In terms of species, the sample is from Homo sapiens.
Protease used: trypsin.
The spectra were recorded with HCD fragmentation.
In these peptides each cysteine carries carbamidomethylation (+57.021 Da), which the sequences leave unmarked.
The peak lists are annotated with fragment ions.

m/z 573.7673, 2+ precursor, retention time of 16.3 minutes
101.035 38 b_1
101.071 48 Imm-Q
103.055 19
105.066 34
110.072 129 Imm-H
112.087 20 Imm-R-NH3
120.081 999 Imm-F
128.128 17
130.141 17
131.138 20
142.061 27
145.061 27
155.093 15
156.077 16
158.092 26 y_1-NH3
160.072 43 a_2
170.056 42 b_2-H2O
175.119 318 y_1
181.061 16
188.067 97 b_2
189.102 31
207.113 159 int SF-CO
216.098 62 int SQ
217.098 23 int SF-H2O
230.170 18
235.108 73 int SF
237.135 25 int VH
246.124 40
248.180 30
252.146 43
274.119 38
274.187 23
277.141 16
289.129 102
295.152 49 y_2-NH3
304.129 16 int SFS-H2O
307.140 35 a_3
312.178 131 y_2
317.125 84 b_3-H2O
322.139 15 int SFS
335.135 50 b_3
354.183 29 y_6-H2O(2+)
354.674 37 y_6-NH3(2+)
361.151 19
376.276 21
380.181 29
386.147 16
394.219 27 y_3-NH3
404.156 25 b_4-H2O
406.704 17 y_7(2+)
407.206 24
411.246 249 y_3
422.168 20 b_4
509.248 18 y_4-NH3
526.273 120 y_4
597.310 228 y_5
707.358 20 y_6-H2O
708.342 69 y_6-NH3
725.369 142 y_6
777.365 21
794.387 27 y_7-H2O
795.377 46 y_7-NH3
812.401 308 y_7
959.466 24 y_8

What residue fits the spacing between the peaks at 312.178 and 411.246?
Spacing 99.068 -> valine (V), residue mass 99.068.

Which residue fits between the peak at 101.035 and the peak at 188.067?
Taking the difference yields 87.032, in agreement with serine (S), residue mass 87.032.

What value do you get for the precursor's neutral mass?
The neutral mass is 1145.520 Da, from (m/z − 1.00728) × 2.

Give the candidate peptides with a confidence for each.
1. (+43.01)-GSFSQADVHR (almost certain)